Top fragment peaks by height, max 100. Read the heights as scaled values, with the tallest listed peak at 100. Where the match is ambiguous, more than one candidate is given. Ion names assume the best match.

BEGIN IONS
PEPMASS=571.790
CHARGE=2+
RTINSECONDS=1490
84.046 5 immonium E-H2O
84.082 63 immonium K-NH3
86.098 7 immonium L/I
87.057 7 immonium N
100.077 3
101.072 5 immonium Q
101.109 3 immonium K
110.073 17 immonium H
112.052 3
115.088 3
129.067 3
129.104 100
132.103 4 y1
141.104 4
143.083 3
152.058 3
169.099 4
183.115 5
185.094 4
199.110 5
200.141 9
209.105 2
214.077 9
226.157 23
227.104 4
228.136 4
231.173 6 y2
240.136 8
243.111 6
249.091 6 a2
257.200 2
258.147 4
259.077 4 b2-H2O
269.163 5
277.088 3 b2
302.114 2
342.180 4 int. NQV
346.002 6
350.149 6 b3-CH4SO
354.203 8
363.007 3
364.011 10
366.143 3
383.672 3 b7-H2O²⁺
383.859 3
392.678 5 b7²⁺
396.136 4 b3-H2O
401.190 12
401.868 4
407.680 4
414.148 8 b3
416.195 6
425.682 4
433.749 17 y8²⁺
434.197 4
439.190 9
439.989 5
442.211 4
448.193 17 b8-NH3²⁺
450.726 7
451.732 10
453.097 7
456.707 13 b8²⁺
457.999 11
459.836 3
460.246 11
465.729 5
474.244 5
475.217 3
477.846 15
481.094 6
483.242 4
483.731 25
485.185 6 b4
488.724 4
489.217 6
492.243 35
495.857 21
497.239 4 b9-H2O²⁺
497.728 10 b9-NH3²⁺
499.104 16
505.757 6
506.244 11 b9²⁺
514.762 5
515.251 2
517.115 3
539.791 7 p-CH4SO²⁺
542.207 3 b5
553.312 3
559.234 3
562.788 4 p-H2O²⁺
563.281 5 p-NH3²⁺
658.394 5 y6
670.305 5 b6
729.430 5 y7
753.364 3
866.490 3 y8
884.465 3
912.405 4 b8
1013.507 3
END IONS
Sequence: M[Oxidation]EHAGKNQVL (high, 99%)
Modifications: oxidation on M1 | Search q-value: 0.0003 | Source protein: U5 small nuclear ribonucleoprotein 200 kDa helicase (SNRNP200, O75643) | Protein positions: 713-722 | Protein's organism: Homo sapiens

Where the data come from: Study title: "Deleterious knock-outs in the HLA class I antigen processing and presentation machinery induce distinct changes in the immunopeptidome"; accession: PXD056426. The sample was prepared from Homo sapiens. Sample conditions: strain: HAP1; material: cultured cells; extract: HLA class I immunopeptides (W6/32 immunoprecipitation). Take into account that no protease digestion was applied to these peptides. Acquisition: HCD on Q Exactive HF.